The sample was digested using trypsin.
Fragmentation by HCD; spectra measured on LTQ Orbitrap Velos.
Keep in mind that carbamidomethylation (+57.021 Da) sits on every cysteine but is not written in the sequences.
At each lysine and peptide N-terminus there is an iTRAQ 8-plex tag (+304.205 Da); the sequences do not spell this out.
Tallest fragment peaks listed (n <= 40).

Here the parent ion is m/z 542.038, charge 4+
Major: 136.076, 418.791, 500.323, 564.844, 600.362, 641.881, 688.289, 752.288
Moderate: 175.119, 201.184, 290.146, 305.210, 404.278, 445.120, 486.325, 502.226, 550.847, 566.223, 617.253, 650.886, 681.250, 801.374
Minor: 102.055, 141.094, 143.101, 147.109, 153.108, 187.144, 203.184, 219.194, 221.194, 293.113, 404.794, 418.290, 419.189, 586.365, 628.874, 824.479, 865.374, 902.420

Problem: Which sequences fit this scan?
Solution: VKYEATIADM[Oxidation]EDR (very high, 99%)

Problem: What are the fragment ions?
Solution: immonium E at 102.06, immonium Y at 136.08, y_1 at 175.12, y_2 at 290.15, internal YE at 293.11, whole tag at 305.21, b_1 at 404.28, b_2^2 at 418.79, y_3 at 419.19, b_3^2 at 500.32, y_4-CH4SO at 502.23, b_4^2 at 564.84, y_4 at 566.22, b_5^2 at 600.36, y_5-CH4SO at 617.25, b_6-H2O^2 at 641.88, b_6^2 at 650.89, y_5 at 681.25, y_6-CH4SO at 688.29, y_6 at 752.29, y_7-CH4SO at 801.37, y_7 at 865.37, y_8-CH4SO at 902.42

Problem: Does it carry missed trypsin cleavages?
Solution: 1, after K2.

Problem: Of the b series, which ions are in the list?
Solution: b1, b2, b3, b4, b5 and b6.

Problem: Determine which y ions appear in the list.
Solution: y1, y2, y3, y4, y5, y6 and y7.